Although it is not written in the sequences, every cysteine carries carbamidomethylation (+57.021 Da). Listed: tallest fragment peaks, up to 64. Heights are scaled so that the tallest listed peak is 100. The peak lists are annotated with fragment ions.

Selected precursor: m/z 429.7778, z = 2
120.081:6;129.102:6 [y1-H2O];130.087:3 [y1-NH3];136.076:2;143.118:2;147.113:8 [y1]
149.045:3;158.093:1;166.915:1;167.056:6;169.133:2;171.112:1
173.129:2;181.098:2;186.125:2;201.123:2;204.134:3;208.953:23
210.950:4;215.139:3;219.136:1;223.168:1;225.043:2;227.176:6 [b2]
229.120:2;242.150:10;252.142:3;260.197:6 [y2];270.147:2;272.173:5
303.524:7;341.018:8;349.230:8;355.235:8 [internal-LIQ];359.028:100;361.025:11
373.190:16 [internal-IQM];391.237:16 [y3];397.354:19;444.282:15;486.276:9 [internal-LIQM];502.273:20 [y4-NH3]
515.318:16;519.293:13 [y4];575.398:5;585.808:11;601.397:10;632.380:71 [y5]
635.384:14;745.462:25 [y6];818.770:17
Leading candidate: LLIQMLK
Chance of being right: 65%
Next best: IILQMIK (35%)
The I/L forms fit the peaks equally well.
Neutral mass: 857.541 Da

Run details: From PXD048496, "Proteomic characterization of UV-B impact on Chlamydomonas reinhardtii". Source species: Chlamydomonas reinhardtii. Recorded for this sample: material: cells, membrane-enriched pellet; treatment: control (UV-B blocked); time: 16 h; medium: High Salt Medium. Proteolysis was carried out with trypsin. The data come from Q Exactive HF.